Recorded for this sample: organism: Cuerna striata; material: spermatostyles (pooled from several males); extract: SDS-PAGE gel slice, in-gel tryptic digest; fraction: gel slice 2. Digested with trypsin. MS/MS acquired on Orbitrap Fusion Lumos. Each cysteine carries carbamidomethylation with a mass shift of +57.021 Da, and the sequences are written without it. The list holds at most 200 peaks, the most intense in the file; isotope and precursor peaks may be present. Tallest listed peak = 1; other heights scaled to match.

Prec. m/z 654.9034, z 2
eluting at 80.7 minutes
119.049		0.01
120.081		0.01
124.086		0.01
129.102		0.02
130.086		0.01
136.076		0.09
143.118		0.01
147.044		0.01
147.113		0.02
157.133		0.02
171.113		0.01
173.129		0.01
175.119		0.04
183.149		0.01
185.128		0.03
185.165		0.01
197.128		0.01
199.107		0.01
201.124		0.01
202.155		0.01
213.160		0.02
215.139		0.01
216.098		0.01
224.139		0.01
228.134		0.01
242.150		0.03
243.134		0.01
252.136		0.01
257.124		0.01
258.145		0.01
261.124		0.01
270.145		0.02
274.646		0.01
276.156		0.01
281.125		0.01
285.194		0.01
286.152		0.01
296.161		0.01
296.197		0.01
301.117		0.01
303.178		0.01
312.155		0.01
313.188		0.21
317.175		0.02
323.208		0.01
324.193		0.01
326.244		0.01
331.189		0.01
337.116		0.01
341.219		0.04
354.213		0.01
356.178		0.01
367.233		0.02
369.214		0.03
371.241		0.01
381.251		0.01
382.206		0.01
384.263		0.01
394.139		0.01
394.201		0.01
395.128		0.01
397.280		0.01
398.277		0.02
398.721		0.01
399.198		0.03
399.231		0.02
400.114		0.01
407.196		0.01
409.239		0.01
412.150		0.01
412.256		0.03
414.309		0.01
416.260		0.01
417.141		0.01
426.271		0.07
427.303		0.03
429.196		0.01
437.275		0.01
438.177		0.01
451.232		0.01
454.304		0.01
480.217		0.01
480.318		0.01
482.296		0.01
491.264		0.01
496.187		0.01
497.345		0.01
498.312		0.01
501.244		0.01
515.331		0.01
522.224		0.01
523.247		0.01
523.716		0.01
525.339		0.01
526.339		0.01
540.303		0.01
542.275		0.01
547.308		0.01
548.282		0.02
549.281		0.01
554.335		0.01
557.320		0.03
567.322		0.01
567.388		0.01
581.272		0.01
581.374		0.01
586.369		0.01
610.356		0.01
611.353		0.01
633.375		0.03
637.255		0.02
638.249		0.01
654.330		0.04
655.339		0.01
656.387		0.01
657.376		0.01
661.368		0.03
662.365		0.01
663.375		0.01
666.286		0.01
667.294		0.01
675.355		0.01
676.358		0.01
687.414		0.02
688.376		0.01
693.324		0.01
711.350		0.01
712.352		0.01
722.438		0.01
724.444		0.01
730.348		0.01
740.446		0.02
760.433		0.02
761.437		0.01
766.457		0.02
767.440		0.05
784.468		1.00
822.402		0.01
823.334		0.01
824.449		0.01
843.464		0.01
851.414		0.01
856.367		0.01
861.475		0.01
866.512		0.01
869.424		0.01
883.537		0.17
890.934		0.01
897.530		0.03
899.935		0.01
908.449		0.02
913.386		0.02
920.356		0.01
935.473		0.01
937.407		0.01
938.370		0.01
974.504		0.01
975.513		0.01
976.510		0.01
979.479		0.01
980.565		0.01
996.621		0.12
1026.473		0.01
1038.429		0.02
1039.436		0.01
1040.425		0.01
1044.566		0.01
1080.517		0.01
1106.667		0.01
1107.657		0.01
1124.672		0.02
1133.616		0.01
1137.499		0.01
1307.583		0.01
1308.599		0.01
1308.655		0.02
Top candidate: LAQLVPTAVLQR (prob. 0.99)
Mods: none; Formula: C59H105N17O16; Source protein: Uncharacterized protein (g.33672, A0A1B6EQ30); Protein positions: 1134-1145; Precursor neutral mass: 1307.792 Da; Order not fixed by the main ion series: L1-A2
Peak identities:
143.12: AV-CO internal
157.13: a2
171.11: AV internal
175.12: y1
185.13: b2
185.17: LV-CO internal
197.13: VP internal
199.11: PT internal
213.16: LV internal
242.15: QL internal
252.14: PTA-H2O internal
270.15: PTA internal
285.19: a3
286.15: y2-NH3
296.16: b3-NH3
303.18: y2
313.19: b3
341.22: QLV internal
369.21: VPTA internal
398.28: a4
399.23: y3-NH3
412.26: AQLV internal
416.26: y3
426.27: b4
482.30: PTAVL internal
497.35: a5
515.33: y4
525.34: b5
526.34: b5 isotope
554.34: y10-NH3++
586.37: y5
610.36: PTAVLQ internal
687.41: y6
766.46: y7-H2O
767.44: y7-NH3
784.47: y7
866.51: y8-NH3
883.54: y8
996.62: y9
1106.67: y10-H2O
1124.67: y10